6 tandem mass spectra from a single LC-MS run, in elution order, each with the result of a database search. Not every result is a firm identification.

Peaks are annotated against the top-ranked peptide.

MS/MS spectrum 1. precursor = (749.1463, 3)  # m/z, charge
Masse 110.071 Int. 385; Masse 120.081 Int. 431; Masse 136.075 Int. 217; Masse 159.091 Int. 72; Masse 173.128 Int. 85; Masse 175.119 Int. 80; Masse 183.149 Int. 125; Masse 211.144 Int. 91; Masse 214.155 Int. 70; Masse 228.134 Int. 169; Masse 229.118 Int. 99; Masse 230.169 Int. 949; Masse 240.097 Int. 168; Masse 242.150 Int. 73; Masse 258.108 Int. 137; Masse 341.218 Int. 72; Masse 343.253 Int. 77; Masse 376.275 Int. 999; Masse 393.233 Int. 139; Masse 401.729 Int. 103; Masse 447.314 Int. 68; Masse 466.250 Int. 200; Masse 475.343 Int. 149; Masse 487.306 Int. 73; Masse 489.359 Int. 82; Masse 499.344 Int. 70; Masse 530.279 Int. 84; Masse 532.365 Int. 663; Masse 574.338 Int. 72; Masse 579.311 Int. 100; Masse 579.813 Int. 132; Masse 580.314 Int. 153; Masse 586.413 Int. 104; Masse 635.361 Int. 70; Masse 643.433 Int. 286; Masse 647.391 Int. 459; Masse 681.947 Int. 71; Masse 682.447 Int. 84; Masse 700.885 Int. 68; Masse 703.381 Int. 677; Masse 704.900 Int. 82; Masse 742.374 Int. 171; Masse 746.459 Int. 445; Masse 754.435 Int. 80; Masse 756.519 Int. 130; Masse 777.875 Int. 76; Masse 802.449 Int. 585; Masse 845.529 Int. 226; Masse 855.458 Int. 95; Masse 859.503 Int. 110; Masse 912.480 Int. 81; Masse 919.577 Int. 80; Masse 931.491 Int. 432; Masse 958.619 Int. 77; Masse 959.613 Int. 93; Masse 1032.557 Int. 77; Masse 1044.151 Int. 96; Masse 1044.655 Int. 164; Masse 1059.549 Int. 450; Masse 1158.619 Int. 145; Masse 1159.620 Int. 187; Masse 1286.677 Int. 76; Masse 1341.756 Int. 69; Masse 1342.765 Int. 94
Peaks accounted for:
120.081 F immonium
230.169 cleaved tag
376.275 y1+
499.344 b3+
681.947 y8++
682.447 y8++ iso1
Likeliest peptide: [TMT6plex]-VGLVAVDK[TMT6plex]GVFVLNK[TMT6plex]
How sure: toss-up, 60%

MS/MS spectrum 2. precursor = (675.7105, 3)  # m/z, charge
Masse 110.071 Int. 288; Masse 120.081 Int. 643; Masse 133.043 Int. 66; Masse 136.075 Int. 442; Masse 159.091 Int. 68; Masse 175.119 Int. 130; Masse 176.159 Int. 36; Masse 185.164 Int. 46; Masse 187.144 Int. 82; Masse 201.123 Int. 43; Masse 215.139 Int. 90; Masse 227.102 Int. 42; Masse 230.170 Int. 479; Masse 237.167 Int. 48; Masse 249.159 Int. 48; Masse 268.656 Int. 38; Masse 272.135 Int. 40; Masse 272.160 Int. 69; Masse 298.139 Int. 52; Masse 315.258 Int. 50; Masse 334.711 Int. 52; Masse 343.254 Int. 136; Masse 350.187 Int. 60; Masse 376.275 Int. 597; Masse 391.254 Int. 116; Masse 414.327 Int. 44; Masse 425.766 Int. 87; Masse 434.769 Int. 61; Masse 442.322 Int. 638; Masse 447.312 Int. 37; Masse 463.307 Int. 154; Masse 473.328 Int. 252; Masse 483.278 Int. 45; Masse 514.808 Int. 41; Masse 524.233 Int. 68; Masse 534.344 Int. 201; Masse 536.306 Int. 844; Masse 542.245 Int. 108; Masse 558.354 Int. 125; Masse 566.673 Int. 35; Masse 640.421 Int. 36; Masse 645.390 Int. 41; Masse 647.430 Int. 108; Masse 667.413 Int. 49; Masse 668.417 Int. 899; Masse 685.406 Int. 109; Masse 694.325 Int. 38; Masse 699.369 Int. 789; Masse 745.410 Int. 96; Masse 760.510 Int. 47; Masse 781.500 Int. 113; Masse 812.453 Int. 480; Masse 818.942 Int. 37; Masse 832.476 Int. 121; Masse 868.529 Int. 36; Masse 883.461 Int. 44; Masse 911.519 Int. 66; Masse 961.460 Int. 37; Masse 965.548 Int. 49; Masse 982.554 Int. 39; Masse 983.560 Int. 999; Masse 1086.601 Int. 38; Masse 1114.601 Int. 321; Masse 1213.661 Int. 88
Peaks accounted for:
133.043 C(cam) immonium
136.075 Y immonium
201.123 int(LS)
227.102 int(PE)
230.170 cleaved tag
268.656 y2++
315.258 a1+
343.254 b1+
350.187 y3++
376.275 y1+
414.327 a2+
442.322 b2+
536.306 y2+
542.245 int(PELSD)
640.421 a4+
668.417 b4+
699.369 y3+
781.500 b5+
812.453 y4+
868.529 b6+
911.519 y5+
965.548 b7-H2O+
983.560 b7+
1086.601 a8+
1114.601 b8+
1213.661 b9+
Likeliest peptide: [TMT6plex]-LVPELSDMVIYC[Carbamidomethyl]K[TMT6plex]
How sure: near certain, 99%

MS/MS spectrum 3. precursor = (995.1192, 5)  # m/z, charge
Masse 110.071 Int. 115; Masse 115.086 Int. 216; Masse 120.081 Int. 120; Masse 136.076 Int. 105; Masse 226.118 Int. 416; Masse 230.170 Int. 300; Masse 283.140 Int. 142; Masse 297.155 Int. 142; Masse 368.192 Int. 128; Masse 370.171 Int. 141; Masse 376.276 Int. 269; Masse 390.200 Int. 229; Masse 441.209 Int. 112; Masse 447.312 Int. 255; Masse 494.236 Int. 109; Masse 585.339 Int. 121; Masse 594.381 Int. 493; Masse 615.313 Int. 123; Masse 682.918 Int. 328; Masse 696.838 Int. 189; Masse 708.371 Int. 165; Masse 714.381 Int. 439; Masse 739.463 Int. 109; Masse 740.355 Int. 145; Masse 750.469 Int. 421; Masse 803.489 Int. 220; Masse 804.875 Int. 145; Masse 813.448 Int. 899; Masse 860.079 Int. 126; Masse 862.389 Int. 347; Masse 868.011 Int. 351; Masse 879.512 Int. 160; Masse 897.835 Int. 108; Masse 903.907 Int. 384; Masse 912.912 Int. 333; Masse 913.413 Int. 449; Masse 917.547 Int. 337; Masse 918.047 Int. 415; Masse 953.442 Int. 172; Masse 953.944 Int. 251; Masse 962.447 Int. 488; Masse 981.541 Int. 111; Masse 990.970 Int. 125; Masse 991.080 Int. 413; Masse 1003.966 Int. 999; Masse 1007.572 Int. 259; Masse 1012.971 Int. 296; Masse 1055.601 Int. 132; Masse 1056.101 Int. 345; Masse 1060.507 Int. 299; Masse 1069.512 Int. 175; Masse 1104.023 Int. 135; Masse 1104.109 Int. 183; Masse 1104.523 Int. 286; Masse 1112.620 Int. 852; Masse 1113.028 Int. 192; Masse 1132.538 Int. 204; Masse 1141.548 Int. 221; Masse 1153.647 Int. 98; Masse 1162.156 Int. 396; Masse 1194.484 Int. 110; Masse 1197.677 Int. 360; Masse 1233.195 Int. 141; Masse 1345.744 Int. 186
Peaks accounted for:
110.071 H immonium
120.081 F immonium
226.118 int(PQ)
230.170 cleaved tag
283.140 int(GPQ)
297.155 int(PQA)
368.192 int(PQAA)
370.171 int(SGPQ)
376.276 y1+
390.200 b1+
447.312 y2+
594.381 y3+
615.313 b4+
682.918 y8++
696.838 b11++
714.381 b5+
739.463 y9++
740.355 b12++
750.469 y5+
803.489 y10++
804.875 b13++
813.448 b6+
862.389 b14++
868.011 y11++
879.512 y6+
903.907 b15-H2O++
912.912 b15++
913.413 b15++ iso1
917.547 y12++
918.047 y12++ iso1
953.442 b16-H2O++
953.944 b16-H2O++ iso1
962.447 b16++
981.541 b8+
991.080 y13++
1003.966 b17-H2O++
1007.572 y7+
1012.971 b17++
1055.601 y14++
1060.507 b18-H2O++
1069.512 b18++
1104.023 b19-H2O++
1104.109 y15-NH3++
1104.523 b19-NH3++
1112.620 y15++
1113.028 b19++
1132.538 b20-H2O++
1153.647 y16-NH3++
1162.156 y16++
1197.677 y17++
1233.195 y18++
1345.744 y20++
Likeliest peptide: [TMT6plex]-C[Carbamidomethyl]PAGVVPAC[Carbamidomethyl]HNSEDTVTISGPQAAVNEFVEQLK[TMT6plex]QEGVFAK[TMT6plex]
How sure: near certain, 99%

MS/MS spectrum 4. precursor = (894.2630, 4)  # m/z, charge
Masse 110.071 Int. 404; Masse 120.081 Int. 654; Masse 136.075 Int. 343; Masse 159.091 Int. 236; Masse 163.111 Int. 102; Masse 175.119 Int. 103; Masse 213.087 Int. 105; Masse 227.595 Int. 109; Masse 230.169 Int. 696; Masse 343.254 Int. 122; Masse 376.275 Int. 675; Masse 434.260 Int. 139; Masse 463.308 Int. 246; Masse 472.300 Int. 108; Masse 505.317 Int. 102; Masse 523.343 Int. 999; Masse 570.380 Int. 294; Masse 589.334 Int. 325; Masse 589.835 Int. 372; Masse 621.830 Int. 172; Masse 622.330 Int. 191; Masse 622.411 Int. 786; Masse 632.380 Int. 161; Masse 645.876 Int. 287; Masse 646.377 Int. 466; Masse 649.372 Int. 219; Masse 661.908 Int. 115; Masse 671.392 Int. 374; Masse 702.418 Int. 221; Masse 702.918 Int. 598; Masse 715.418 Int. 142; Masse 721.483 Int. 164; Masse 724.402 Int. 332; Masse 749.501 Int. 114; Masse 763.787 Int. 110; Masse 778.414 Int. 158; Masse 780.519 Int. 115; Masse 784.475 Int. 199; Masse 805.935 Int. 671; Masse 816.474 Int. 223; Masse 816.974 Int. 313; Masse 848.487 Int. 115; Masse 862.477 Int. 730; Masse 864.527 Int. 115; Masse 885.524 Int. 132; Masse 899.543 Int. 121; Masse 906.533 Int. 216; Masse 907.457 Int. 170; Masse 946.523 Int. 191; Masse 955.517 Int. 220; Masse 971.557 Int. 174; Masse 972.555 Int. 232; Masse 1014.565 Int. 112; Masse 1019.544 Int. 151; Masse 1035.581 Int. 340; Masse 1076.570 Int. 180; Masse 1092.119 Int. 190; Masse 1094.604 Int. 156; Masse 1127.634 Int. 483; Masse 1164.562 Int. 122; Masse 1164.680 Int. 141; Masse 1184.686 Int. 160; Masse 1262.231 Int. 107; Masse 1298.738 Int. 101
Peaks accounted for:
120.081 F immonium
230.169 cleaved tag
343.254 b1+
376.275 y1+
472.300 b2+
523.343 y2+
622.411 y3+
671.392 b4+
715.418 int(VK[TMT6plex]EE)
721.483 y4+
784.475 b5+
885.524 b6+
906.533 b12++
1014.565 b7+
1035.581 b14++
1092.119 b15++
1094.604 y8+
1127.634 b16++
Likeliest peptide: [TMT6plex]-LEAQLTENNIVK[TMT6plex]EELALLDGSNVVFK[TMT6plex]
How sure: near certain, 99%

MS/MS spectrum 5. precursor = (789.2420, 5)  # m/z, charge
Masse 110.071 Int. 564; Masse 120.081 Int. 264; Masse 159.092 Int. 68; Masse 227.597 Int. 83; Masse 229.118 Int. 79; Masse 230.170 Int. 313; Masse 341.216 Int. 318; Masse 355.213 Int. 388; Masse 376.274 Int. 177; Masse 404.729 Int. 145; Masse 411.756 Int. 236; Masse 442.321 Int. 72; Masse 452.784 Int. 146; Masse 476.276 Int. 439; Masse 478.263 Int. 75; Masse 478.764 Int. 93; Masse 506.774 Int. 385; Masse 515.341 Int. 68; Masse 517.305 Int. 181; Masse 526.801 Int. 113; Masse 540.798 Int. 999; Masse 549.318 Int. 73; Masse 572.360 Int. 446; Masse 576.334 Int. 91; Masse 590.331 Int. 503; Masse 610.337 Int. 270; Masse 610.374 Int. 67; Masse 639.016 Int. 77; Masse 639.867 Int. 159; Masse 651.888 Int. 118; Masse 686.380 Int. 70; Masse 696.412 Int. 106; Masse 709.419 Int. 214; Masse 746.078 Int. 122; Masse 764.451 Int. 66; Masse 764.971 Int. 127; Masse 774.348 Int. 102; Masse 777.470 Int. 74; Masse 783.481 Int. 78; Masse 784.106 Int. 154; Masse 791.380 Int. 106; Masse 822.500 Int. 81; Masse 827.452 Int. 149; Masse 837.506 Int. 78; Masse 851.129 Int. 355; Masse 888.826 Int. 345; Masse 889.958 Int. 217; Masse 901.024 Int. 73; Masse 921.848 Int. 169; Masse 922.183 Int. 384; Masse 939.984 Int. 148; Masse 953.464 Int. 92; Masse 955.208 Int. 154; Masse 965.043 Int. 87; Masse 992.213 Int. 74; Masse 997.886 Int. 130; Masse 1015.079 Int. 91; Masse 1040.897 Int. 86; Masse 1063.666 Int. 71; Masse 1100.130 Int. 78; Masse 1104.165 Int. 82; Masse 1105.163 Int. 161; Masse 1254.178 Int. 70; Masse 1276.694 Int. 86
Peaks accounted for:
110.071 H immonium
120.081 F immonium
229.118 int(EV)
230.170 cleaved tag
355.213 b5++
376.274 y1+
411.756 b6++
452.784 y6++
476.276 b7++
515.341 b3+
517.305 y7++
540.798 b8++
572.360 b4+
590.331 b9++
610.337 y9++
639.867 b10++
686.380 y27^5
696.412 b11++
709.419 b5+
746.078 y16+++
822.500 b6+
827.452 y18+++
851.129 y19+++
888.826 y20+++
921.848 y21+++
922.183 y21+++ iso1
939.984 y15++
997.886 y23+++
1040.897 y24+++
Likeliest peptide: [TMT6plex]-ALTGHLEEVVLAMLK[TMT6plex]TPAQFDADELRGAMK[TMT6plex]
How sure: near certain, 99%

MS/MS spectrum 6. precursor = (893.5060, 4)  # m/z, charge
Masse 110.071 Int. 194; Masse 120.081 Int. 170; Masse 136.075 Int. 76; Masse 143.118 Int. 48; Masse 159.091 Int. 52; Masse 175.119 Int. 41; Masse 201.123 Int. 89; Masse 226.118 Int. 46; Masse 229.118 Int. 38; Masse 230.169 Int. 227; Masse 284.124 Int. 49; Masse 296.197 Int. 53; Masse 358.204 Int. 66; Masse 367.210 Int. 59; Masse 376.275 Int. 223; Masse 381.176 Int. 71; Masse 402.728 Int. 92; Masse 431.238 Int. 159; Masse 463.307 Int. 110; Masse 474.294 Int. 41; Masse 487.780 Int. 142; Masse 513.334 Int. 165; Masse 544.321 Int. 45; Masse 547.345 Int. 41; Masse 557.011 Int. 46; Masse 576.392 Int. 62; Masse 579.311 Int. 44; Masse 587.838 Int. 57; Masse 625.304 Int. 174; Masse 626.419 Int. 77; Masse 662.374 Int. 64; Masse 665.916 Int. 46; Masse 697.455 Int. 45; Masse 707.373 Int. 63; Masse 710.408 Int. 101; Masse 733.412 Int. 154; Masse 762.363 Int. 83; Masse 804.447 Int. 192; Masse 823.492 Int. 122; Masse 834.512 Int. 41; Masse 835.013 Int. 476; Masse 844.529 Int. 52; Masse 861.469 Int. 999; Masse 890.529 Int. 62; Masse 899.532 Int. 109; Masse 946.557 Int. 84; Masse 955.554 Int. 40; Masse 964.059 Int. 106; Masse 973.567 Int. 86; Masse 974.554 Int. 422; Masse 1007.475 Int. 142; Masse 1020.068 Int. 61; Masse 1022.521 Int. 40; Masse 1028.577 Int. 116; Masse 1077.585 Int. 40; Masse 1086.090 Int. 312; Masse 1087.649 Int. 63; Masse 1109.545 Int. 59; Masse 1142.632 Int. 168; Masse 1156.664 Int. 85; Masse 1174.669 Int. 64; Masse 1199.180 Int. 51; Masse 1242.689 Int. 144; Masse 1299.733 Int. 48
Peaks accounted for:
110.071 H immonium
120.081 F immonium
201.123 int(IS)
226.118 int(PQ)
229.118 int(LD)
230.169 cleaved tag
376.275 y1+
474.294 b2+
513.334 y2+
547.345 a3+
557.011 y10+++
626.419 y3+
662.374 b4+
665.916 y7++
697.455 y4+
733.412 b5+
804.447 b6+
835.013 y10++
844.529 y5+
861.469 b7+
890.529 y11-H2O++
899.532 y11++
946.557 a8+
955.554 y6-H2O+
964.059 y12++
973.567 y6+
974.554 b8+
1020.068 y13-NH3++
1028.577 y13++
1077.585 y14-NH3++
1086.090 y14++
1142.632 y15++
1156.664 b10-H2O+
1174.669 b10+
1199.180 y16++
1242.689 y17++
1299.733 b20++
Likeliest peptide: [TMT6plex]-MITSAAGIISLLDEEEPQLK[TMT6plex]EFALHK[TMT6plex]
How sure: near certain, 99%

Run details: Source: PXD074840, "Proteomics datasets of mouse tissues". Origin (species): Mus musculus. For digestion, trypsin was used. The mass spectrometer used was Orbitrap Exploris 240, with HCD as the fragmentation method.